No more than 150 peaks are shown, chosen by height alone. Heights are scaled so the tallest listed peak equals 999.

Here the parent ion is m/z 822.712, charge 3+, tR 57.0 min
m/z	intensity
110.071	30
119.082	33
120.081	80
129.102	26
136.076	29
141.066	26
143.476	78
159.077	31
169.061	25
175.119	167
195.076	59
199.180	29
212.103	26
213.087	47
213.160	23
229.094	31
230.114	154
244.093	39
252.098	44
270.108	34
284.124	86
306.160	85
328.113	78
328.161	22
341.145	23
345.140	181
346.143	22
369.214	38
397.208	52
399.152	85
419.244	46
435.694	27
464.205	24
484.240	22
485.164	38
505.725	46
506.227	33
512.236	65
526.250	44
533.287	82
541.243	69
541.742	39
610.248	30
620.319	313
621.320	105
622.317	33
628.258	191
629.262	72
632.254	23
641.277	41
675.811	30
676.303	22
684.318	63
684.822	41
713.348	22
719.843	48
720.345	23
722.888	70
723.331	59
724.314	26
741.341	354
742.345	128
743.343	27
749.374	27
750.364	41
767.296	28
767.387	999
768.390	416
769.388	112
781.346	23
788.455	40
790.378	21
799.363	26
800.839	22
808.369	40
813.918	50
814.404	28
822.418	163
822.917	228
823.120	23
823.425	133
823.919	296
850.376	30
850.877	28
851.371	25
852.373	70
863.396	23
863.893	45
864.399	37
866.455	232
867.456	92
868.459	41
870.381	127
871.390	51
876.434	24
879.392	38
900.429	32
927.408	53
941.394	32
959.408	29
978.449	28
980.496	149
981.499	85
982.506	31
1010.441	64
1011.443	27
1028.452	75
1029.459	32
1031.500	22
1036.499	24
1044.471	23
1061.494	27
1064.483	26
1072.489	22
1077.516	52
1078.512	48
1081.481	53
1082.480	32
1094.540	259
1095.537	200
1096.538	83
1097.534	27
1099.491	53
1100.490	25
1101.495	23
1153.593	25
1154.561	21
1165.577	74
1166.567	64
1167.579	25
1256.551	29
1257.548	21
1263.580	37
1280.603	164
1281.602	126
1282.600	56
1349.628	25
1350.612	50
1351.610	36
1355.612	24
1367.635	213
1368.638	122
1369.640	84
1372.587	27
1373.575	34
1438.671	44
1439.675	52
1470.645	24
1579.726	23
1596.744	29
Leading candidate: TQDPDAIEGTASDANNVFSNLMR, 0.99
Modifications: none; Theoretical neutral mass: 2465.1129 Da; Explained intensity: 74%; Cleavages seen: 19 of 22; Source protein: Condensin complex subunit dpy-26 (dpy-26, G5EGE9); Species: Caenorhabditis elegans; Residues whose order the peaks leave open: T1-Q2, P4-A6
Ions assigned:
ion	m/z
y1	175.119
y2	306.160
y3	419.244
y4	533.287
y5	620.319
y6	767.387
y7	866.455
y8	980.496
y9	1094.540
y10	1165.577
y11	1280.603
y12	1367.635
y12++	684.318
y13	1438.671
y13++	719.843
y15	1596.744
y16++	863.396
y20++	1061.494
b2	230.114
b3	345.140
b6	628.258
b7	741.341
b8	870.381
b9	927.408
b10	1028.452
b11	1099.491
b14	1372.587
y6-H2O	749.374
y6-NH3	750.364
y9-NH3	1077.516
y11-NH3	1263.580
y12-H2O	1349.628
y12-NH3	1350.612
y12-NH3++	675.811
y15-NH3	1579.726
b2-H2O	212.103
b2-NH3	213.087
b3-NH3	328.113
b6-H2O	610.248
b7-H2O	723.331
b7-NH3	724.314
b8-H2O	852.373
b10-H2O	1010.441
b11-H2O	1081.481
a7	713.348
int. GT-H2O	141.066
int. GT	159.077
int. NN	229.094
int. QD	244.093
int. PDA	284.124
int. NNV	328.161
int. QDP	341.145
int. PDAI	397.208
int. DPDA	399.152
int. PDAIE	526.250
immonium F	120.081
b3 isotope	346.143
y5 isotope	621.320
b6 isotope	629.262
y12++ isotope	684.822
y13++ isotope	720.345
b7 isotope	742.345
b7 2nd isotope	743.343
y6 isotope	768.390
y6 2nd isotope	769.388
y16++ isotope	863.893
y16++ 2nd isotope	864.399
y7 isotope	867.456
y7 2nd isotope	868.459
b8 isotope	871.390
y8 isotope	981.499
y8 2nd isotope	982.506
b10-H2O isotope	1011.443
b10 isotope	1029.459
y9-NH3 isotope	1078.512
b11-H2O isotope	1082.480
y9 isotope	1095.537
y9 2nd isotope	1096.538
y9 3rd isotope	1097.534
b11 isotope	1100.490
b11 2nd isotope	1101.495
y11 isotope	1281.602
y11 2nd isotope	1282.600
y12-NH3 isotope	1351.610
y12 isotope	1368.638
y12 2nd isotope	1369.640
y13 isotope	1439.675

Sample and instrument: The sample originates from Caenorhabditis elegans. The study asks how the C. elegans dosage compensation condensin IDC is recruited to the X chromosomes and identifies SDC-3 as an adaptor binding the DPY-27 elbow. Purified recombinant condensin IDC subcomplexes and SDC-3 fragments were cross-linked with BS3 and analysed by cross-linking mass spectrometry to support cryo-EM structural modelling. Sample conditions: treatment: BS3 cross-linking; dose: 0.5 mM BS3; extract: in-gel trypsin digest of cross-linked bands. Proteins were cut into peptides with trypsin. Which instrument? Orbitrap Ascend.